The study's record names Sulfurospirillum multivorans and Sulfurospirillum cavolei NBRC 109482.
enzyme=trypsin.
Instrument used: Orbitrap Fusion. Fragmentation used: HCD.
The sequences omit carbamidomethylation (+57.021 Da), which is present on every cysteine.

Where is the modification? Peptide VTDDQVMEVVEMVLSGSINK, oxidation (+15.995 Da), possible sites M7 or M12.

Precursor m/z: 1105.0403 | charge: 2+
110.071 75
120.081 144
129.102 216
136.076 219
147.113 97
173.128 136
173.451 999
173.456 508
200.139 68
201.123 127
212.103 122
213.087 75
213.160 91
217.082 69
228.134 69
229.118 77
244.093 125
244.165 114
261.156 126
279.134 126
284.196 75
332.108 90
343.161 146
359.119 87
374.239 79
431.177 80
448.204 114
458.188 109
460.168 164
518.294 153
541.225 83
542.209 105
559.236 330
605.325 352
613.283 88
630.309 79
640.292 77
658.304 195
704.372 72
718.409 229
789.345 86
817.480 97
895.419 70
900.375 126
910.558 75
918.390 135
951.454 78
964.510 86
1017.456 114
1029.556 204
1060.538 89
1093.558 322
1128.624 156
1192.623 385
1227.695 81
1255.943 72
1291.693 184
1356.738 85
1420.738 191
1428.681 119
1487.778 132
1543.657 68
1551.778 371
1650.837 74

Looking at y10+ at 1093.558, y11+ at 1192.623 and y13+ at 1420.738, the match is with M12, not with M7. VTDDQVMEVVEM(+15.99)VLSGSINK, with M12 as the site.

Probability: 99%
Ions assigned:
147.113 → y1+
261.156 → y2+
374.239 → y3+
518.294 → y5+
605.325 → y6+
718.409 → y7+
817.480 → y8+
964.510 → y9+
1093.558 → y10+
1192.623 → y11+
1291.693 → y12+
1420.738 → y13+
1551.778 → y14+
1650.837 → y15+
201.123 → b2+
431.177 → b4+
559.236 → b5+
658.304 → b6+
789.345 → b7+
918.390 → b8+
1017.456 → b9+
129.102 → y1-H2O+
1029.556 → y10-CH4SO+
1128.624 → y11-CH4SO+
1227.695 → y12-CH4SO+
1356.738 → y13-CH4SO+
1487.778 → y14-CH4SO+
541.225 → b5-H2O+
542.209 → b5-NH3+
640.292 → b6-H2O+
900.375 → b8-H2O+
173.128 → a2+
630.309 → a6+
200.139 → int. QV-CO
213.160 → int. VL
217.082 → int. TD
228.134 → int. QV
229.118 → int. EV
244.093 → int. DQ
332.108 → int. TDD
343.161 → int. DQV
359.119 → int. DDQ
458.188 → int. DDQV
460.168 → int. TDDQ